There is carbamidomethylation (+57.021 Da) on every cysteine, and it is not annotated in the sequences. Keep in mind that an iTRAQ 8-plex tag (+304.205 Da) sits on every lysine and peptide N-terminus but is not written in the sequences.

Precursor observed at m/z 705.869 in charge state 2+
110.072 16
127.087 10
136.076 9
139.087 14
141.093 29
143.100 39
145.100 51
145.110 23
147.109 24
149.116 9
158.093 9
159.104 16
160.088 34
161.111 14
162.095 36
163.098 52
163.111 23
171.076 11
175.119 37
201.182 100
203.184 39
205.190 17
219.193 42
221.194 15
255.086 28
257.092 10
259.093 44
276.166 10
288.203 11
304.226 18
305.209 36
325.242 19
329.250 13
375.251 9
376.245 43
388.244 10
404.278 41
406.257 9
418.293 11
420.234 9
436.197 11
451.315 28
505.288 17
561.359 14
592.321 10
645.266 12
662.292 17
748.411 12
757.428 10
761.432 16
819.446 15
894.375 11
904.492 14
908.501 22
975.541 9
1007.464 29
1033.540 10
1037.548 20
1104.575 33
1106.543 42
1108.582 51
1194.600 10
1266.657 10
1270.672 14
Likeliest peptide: VLTMPETCR
Confidence: probable, 90%
Formula: C52[13C]7H103N16[15N]O18S2
Theoretical neutral mass: 1409.7314 Da
Explained intensity: 12%
Cleavages seen: 5 of 8
Measured neutral mass: 1409.723 Da
Peak annotations:
y1-NH3	158.09
y1	175.12
b1	404.28
y3	436.20
y5-NH3	645.27
y5	662.29
y7	894.38
b6	975.54
y8	1007.46

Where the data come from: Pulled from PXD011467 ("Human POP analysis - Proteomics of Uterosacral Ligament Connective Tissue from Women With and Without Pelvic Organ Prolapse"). organism=Homo sapiens. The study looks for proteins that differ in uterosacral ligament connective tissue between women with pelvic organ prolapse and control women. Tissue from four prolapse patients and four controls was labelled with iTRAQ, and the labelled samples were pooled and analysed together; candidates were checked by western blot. Sample details: material: uterosacral ligament connective tissue. The protein sample was treated with trypsin for digestion. Note that the instrument was Q Exactive.